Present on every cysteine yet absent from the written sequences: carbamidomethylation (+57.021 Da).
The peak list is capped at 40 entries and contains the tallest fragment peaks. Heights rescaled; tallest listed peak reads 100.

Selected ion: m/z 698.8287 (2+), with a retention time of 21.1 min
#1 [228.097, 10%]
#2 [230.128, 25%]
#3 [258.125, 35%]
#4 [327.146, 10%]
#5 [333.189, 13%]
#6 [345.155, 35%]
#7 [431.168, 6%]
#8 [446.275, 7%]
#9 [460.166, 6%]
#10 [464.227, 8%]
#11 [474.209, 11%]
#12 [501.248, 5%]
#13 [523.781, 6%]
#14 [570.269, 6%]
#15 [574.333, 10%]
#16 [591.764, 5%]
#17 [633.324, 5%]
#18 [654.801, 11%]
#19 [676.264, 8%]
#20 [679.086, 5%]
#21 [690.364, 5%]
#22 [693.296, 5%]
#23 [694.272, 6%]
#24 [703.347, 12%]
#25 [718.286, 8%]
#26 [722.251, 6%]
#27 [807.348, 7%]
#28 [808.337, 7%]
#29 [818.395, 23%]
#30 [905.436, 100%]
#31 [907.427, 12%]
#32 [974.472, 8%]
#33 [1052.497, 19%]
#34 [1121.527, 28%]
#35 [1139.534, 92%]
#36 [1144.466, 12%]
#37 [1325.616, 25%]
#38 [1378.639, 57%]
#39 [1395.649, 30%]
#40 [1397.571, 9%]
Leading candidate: AWSFSDEQLWK
Posterior probability: 99%
PTMs: none
Formula: C66H89N15O19
Calculated monoisotopic mass: 1395.6459 Da
Mass error: -2.2 ppm
Share of listed intensity explained: 67%
Cleavages seen: 9 of 10
From protein: Peptidoglycan glycosyltransferase (Amuc_0514, B2UNY2)
Order not fixed by the main ion series: W10-K11
Annotated peaks: 905.44 [y7] | 1139.53 [y9] | 258.13 [b2] | 345.16 [b3] | 1121.53 [y9-H2O] | 230.13 [a2] | 1325.62 [y10] | 818.40 [y6] | 1052.50 [y8] | 333.19 [y2] | 474.21 [b4-H2O] | 654.80 [y10-NH3++] | 574.33 [y4] | 327.15 [b3-H2O] | 676.26 [b6-H2O] | 446.28 [y3] | 694.27 [b6] | 570.27 [y9++] | 460.17 [internal SDEQ]

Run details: The sample was taken from Akkermansia muciniphila ATCC BAA-835. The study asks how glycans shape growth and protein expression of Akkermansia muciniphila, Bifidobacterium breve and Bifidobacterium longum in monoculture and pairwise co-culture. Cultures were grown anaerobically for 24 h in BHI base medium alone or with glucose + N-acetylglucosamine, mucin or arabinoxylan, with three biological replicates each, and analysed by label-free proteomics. Experimental condition: strain: ATCC BAA-835; treatment: monoculture; medium: BHI base medium; material: cell pellet; time: 24 h. The digestion used trypsin. These spectra were measured on timsTOF Pro.